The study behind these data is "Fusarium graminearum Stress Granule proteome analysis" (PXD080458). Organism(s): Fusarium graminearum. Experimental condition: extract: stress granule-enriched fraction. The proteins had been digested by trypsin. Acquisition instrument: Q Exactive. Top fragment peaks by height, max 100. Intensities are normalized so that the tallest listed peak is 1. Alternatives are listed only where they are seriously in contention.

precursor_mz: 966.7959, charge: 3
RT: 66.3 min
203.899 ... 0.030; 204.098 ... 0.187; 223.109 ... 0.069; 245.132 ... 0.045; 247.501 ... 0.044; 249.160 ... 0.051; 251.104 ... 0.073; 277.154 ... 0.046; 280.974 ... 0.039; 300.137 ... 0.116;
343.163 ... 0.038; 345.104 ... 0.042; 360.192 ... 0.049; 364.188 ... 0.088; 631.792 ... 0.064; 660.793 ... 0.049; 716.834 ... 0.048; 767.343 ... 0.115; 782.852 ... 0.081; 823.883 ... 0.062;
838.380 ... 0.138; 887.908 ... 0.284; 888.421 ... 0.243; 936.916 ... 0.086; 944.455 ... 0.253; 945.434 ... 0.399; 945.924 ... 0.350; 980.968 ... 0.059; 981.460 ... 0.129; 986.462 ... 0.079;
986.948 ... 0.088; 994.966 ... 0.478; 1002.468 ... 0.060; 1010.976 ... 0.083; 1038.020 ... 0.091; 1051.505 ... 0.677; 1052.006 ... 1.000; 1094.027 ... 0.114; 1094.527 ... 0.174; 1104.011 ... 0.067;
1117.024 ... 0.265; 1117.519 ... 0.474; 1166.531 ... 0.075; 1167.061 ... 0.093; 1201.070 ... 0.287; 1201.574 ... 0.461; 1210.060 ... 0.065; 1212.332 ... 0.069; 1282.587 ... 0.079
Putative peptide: VDPSQIEHDFNNHIQDVLMVSYLAN - 0.90
Molecular formula: C127H192N34O42S
Precursor mass error: +0.2 ppm
Cleavages seen: 10 of 24
From protein: Eukaryotic translation initiation factor 3 subunit F (FUG_LOCUS35227, A0A2H3FKM3)
Measured neutral mass: 2897.366 Da
Residues the ladder does not order: V1-N11, N12-H13, V20-S21, Y22-L23, A24-N25
Labelled peaks:
1052.006: b18++ M+1
1051.505: b18++
994.966: b17++
1117.519: b19++ M+1
1201.574: b21-NH3++
945.434: b16++
1201.070: b21-H2O++
887.908: b15++
1117.024: b19++
888.421: b8-H2O
204.098: y2
767.343: b13++
364.188: internal SYL
936.916: b16-NH3++
1282.587: b11
986.462: b17-NH3++
251.104: internal SY
223.109: internal SY-CO
1210.060: b21++
823.883: b14++
249.160: internal YL-CO
277.154: internal YL
245.132: internal LM
343.163: internal QDV